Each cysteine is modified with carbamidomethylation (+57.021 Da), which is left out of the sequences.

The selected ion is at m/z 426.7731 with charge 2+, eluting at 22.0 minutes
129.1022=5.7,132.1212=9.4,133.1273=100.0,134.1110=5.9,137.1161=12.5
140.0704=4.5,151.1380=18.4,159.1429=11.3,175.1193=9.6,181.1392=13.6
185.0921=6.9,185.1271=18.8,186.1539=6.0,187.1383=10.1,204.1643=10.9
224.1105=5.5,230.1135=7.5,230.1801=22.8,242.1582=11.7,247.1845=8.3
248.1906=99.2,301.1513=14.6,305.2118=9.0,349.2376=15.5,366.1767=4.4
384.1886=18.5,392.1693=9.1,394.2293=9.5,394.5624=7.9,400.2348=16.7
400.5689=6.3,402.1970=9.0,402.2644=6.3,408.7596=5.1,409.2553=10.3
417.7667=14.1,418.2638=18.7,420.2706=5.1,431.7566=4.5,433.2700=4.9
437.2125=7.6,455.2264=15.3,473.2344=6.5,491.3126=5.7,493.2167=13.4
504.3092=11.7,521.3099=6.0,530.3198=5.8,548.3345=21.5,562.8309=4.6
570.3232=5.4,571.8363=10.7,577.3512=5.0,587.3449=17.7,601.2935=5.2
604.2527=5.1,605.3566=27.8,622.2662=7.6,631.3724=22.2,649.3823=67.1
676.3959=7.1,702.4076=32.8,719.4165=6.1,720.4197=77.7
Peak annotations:
- 151.14: y1
- 248.19: y2
- 349.24: y3
- 420.27: y4
- 491.31: y5
- 548.33: y6
- 649.38: y7
- 720.42: y8
- 204.16: b2
- 305.21: b3
- 433.27: b5
- 504.31: b6
- 605.36: b7
- 702.41: b8
- 133.13: y1-H2O
- 134.11: y1-NH3
- 230.18: y2-H2O
- 402.26: y4-H2O
- 530.32: y6-H2O
- 631.37: y7-H2O
- 186.15: b2-H2O
- 187.14: b2-NH3
- 587.34: b7-H2O
- 417.77: prec-H2O++
- 418.26: prec-NH3++
- 230.11: int. ATG
- 301.15: int. ATGA
Shortlist:
1. K(+4.03)ATGAATPK(+4.03) (prob. 0.99)
Molecular formula: C36H57[2H]8N11O12 | Calculated mass: 851.5316 Da | Precursor error: +0.0 ppm | Matched intensity: 67% | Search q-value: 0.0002 | Species: Homo sapiens | Observed mass: 851.532 Da

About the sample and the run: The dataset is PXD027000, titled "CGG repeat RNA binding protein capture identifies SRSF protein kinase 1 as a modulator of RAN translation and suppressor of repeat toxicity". This one is from Homo sapiens. The sample: strain: HEK293T; material: cells; extract: FLAG pull-down of PP7-tagged RNA. Proteins were cut into peptides with trypsin. Run on Orbitrap Fusion, fragmented with HCD.